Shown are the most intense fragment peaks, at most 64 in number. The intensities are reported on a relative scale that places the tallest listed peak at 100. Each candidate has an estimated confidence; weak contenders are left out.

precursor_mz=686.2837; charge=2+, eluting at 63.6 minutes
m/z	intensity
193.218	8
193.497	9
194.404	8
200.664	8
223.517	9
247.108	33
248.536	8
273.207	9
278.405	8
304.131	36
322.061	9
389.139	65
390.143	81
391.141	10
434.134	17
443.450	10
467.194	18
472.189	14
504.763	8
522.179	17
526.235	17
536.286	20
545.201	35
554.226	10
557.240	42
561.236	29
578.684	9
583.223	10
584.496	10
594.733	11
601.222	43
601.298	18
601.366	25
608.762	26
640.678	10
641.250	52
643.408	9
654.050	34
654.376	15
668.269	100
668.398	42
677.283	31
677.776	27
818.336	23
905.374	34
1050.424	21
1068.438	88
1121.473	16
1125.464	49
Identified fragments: 247.108: y(2), 304.131: y(3), 467.194: y(4), 554.226: y(5), 561.236: y(10)++, 641.250: y(6), 677.283: p-H2O++, 677.776: p-NH3++, 818.336: b(7), 905.374: b(8), 1050.424: b(9)-H2O, 1068.438: b(9), 1121.473: y(10), 1125.464: b(10)
Call: SYSQHQSSYGPM
Estimated confidence: confident, 99%
Could also be: -
Molecular formula: C58H82N16O21S; Precursor error: -2.4 ppm; Bond coverage: 6 of 11; Protein: Heterogeneous nuclear ribonucleoprotein A0 (HNRNPA0, Q13151); Protein positions: 257-268; Order not shown by the fragments: S1-Y2, S3-Q6, P11-M12

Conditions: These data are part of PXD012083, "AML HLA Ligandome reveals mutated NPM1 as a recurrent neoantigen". Material from Homo sapiens was analysed. Recorded for this sample: material: peripheral blood mononuclear cells; clinical group: acute myeloid leukemia; extract: HLA-bound peptides (immunoprecipitation). Enzyme: none (no digestion step). The spectra were recorded with CID fragmentation.